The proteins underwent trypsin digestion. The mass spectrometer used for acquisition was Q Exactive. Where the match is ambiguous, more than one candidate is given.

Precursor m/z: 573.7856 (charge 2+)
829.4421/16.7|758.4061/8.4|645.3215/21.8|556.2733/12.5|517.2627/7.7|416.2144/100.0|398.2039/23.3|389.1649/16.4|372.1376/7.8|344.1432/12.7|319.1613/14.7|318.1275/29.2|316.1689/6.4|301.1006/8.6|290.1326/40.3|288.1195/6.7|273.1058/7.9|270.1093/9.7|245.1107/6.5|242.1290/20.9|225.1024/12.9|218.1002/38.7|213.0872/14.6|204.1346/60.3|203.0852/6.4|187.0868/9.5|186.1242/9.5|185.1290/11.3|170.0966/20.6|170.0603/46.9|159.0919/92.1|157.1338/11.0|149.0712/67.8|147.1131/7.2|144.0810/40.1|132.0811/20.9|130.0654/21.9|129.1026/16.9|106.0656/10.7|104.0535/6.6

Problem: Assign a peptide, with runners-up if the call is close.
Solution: WMALAGTPDGK (confidence 0.99)

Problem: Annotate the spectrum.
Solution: 147.1131 = y1+ +K, 204.1346 = y2+ +G, 319.1613 = y3+ +D, 416.2144 = y4+ +P, 517.2627 = y5+ +T, 645.3215 = y7+ +AG, 758.4061 = y8+ +L, 829.4421 = y9+ +A, 318.1275 = b2+ +WM, 389.1649 = b3+ +A, 129.1026 = y1-H2O+, 186.1242 = y2-H2O+, 398.2039 = y4-H2O+, 556.2733 = y6-H2O+, 290.1326 = a2+, 157.1338 = int. AL-CO, 185.1290 = int. AL, 203.0852 = int. MA, 213.0872 = int. PD, 270.1093 = int. PDG, 316.1689 = int. MAL, 104.0535 = imm. M, 159.0919 = imm. W

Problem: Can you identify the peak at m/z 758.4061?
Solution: Ion y8+ is the peak at m/z 758.4061: the last 8 residues (LAGTPDGK), charge 1+.